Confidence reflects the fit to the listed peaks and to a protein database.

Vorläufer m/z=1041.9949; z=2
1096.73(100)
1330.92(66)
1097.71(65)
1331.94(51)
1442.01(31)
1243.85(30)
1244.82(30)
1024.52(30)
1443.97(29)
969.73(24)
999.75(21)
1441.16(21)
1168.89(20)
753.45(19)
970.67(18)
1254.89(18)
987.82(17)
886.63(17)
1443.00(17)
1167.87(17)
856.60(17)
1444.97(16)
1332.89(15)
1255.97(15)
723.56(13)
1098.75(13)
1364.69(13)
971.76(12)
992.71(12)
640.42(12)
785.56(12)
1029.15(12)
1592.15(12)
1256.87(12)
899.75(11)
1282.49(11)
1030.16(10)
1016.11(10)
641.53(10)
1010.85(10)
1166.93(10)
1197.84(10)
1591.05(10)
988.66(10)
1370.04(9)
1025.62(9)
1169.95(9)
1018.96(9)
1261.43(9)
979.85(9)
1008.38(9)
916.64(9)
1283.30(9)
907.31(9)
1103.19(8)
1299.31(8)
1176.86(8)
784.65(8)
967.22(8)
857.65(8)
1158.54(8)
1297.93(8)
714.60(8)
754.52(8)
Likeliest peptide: NYSQFISFPIYTW(diox)QEK
Confidence in the match: fairly confident
Other possibilities: -
Precursor error: +0.9 ppm | Explained intensity: 47% | Bonds covered: 8 of 15 | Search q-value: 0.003 | Observed mass: 2081.975 Da | Order not fixed by the main ion series: N1-Q4, T12-K16
Ion assignments: 1096.73 = y8; 1330.92 = y10; 1097.71 = y8+i; 1331.94 = y10+i; 1243.85 = y9; 1443.97 = y11; 969.73 = b8-18; 999.75 = y7; 753.45 = b6; 987.82 = b8; 886.63 = y6; 1444.97 = y11+i; 723.56 = y5; 640.42 = b5; 1197.84 = b10; 1591.05 = y12; 988.66 = b8+i; 754.52 = b6+i

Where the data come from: Sample from Selaginella moellendorffii. Sample conditions: run type: fraction series; material: green tissue; extract: native protein extract, size exclusion chromatography; fraction: SEC fraction 12. Proteins were subjected to digestion with trypsin. Instrument for these spectra: Orbitrap Fusion Lumos. Fragments were measured at unit resolution, so match them within 0.5 m/z.